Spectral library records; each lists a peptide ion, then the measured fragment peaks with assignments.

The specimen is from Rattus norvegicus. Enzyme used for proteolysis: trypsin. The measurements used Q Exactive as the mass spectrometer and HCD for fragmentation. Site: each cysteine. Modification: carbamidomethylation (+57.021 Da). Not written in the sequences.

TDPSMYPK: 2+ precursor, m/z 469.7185
{141.102, 14}; {143.118, 17}; {145.097, 20}; {147.113, 84} (y1); {154.049, 17}; {155.082, 38}; {157.098, 33}; {158.092, 14}
{159.091, 13}; {167.081, 19}; {171.077, 89}; {173.128, 23}; {175.119, 92}; {183.150, 16}; {185.093, 29}; {185.165, 50}
{187.108, 21}; {187.145, 26}; {189.087, 49} (a2); {195.088, 30}; {197.128, 18}; {201.124, 31}; {204.134, 18}; {212.104, 17}
{212.140, 16}; {217.082, 62} (b2); {225.098, 87}; {226.119, 28}; {226.156, 19} (y2-H2O); {244.165, 90} (y2); {255.146, 22}; {258.146, 25}
{260.196, 19}; {262.129, 22}; {280.140, 69}; {288.203, 17}; {290.161, 20}; {298.122, 15} (PSM-H2O internal); {300.814, 16}; {316.132, 30} (PSM internal)
{327.140, 100}; {337.159, 23}; {338.181, 20}; {361.681, 22} (y6++); {378.207, 27}; {407.229, 25} (y3); {426.246, 30}; {451.201, 34}
{451.266, 35}; {452.263, 53}; {479.195, 31} (PSMY internal); {500.281, 25}; {599.354, 50}; {622.326, 22}; {625.303, 56} (y5); {629.300, 19}
{658.351, 39}; {703.418, 18}; {722.354, 78} (y6); {726.324, 29}; {742.397, 13}; {755.401, 33}; {784.436, 23}; {838.402, 25}
Estimated probability: 0.98

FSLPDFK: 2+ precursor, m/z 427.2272
{143.117, 15}; {147.113, 28} (y1); {153.069, 7}; {162.091, 26}; {171.077, 8}; {173.128, 19} (SL-CO internal); {175.088, 8}; {175.119, 30}
{181.061, 7}; {187.144, 29}; {201.123, 55} (SL internal); {207.113, 50} (a2); {212.996, 15}; {213.016, 8}; {213.087, 34} (PD internal); {217.097, 14} (b2-H2O)
{228.135, 8}; {229.118, 12}; {235.107, 24} (b2); {251.102, 15}; {276.170, 13} (y2-H2O); {286.201, 9}; {294.146, 11}; {294.181, 100} (y2)
{300.789, 13}; {300.823, 9}; {312.152, 9}; {355.195, 11}; {360.155, 14} (PDF internal); {409.212, 10} (y3); {506.261, 79} (y4); {619.345, 18} (y5)
{706.371, 28} (y6); {739.411, 20}
Estimated probability: 0.99

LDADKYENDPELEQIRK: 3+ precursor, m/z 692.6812
{147.076, 10}; {147.113, 13} (y1); {157.061, 11}; {157.133, 5}; {175.072, 16}; {180.102, 12}; {183.113, 8}; {183.148, 7}
{199.073, 8}; {199.108, 11}; {201.088, 11}; {201.124, 17} (a2); {211.143, 6}; {217.081, 6}; {226.117, 5}; {227.103, 14}
{229.119, 25} (b2); {246.182, 19}; {268.091, 7}; {276.154, 8}; {286.104, 44}; {288.117, 5}; {304.114, 32}; {357.140, 10}
{375.150, 16}; {415.182, 7} (b4); {416.295, 5} (y3); {505.779, 33}; {506.791, 30} (y8++); {517.291, 5}; {544.358, 14} (y4); {551.276, 5}
{604.293, 8}; {628.327, 5}; {636.847, 10}; {673.400, 30} (y5); {694.309, 6}; {703.352, 7}; {706.329, 6} (b6); {732.385, 15}
{765.385, 21}; {766.369, 7}; {786.484, 31} (y6); {835.367, 5} (b7); {836.343, 14}; {837.330, 6}; {845.475, 9}; {864.434, 6}
{913.499, 31}; {915.529, 14} (y7); {946.518, 13}; {951.377, 9}; {982.462, 6}; {992.512, 5}; {1010.551, 100}; {1012.572, 42} (y8)
{1027.577, 14}; {1028.564, 7}; {1064.449, 23} (b9); {1074.564, 5}; {1081.583, 10}; {1124.533, 6}; {1175.623, 13}; {1290.541, 8} (b11)
Estimated probability: 0.99